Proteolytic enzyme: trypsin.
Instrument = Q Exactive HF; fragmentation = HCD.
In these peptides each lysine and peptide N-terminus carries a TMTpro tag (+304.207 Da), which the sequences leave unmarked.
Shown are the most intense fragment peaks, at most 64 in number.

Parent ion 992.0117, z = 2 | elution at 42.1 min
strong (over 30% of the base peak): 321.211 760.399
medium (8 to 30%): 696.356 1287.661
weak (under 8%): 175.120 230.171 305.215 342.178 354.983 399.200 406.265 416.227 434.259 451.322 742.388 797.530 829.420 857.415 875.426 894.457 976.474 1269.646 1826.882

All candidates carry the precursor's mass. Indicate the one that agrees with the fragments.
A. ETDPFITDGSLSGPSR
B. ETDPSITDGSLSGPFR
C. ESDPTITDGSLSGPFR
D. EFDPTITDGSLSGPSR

The answer is D.

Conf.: 0.99
Explained peaks:
175.120	y1+
416.227	y4+
760.399	y8+
875.426	y9+
976.474	y10+
1287.661	y13+
434.259	b1+
696.356	b3+
894.457	b5+
342.178	y3-NH3+
399.200	y4-NH3+
742.388	y8-H2O+
857.415	y9-H2O+
1269.646	y13-H2O+
406.265	a1+
305.215	cleaved tag